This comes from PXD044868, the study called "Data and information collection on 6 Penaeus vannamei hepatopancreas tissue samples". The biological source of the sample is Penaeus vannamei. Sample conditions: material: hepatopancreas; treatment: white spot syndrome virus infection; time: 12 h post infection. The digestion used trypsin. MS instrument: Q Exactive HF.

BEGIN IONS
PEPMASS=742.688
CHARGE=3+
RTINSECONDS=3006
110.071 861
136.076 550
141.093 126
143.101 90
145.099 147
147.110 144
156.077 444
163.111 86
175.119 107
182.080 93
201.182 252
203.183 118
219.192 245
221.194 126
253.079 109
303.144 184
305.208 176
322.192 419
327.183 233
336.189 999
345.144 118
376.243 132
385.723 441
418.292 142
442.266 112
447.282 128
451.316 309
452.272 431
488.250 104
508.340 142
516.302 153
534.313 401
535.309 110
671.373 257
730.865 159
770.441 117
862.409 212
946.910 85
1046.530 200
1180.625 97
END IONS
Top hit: [iTRAQ8plex]-AASHVIEGEFDMGFQFH
Estimated confidence: 99%
Modified residues: an iTRAQ 8-plex tag on the N-terminus | Calculated mass: 2225.0518 Da | Matched intensity: 53% | Bond coverage: 10 of 16 | Source protein: Xanthine dehydrogenase (C7M84_013571, A0A3R7NW33) | Location: 679-695 | Taxon: Penaeus vannamei | Specificity: one end was not made by the enzyme | Stretches of unproven order: E7-G8, E9-D11, M12-Q15
Assignments:
156.08 → y1
303.14 → y2
376.24 → b1
447.28 → b2
534.31 → b3
671.37 → b4
336.19 → b4++
770.44 → b5
385.72 → b5++
442.27 → b6++
535.31 → b8++
730.87 → b11++
516.30 → b3-H2O
327.18 → b4-H2O++
1180.63 → b9-H2O
110.07 → immonium H
305.21 → whole tag